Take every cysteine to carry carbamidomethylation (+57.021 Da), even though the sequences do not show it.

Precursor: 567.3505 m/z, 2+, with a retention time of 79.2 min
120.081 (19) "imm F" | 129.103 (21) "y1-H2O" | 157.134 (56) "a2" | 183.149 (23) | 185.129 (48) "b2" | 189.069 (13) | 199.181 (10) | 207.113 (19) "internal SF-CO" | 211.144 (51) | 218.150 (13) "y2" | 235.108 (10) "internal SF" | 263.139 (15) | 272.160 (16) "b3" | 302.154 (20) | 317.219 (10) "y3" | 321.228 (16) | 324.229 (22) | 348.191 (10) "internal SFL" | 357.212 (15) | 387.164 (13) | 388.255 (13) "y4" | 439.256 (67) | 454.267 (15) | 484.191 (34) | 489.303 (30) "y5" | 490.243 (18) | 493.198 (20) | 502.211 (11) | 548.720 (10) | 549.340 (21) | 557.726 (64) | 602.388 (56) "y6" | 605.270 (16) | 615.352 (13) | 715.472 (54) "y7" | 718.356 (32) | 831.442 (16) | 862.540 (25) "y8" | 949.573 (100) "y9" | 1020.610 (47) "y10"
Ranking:
1) IASFLLTAVAK 0.99
Chemical formula: C54H92N12O14 | Precursor mass error: +0.8 ppm | Share of listed intensity explained: 51% | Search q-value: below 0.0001 | Precursor neutral mass: 1132.686 Da
Probably co-isolated: MGLILDMSPR/2 at m/z 566.80, with b2 189.069, b3 302.154, y4 490.243, y5 605.270, y6 718.356, y7 831.442

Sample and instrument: The origin of the sample is Moorella thermoacetica ATCC 39073. Digestion was done with trypsin. Tandem mass spectra were obtained on Orbitrap Fusion Lumos by means of HCD fragmentation.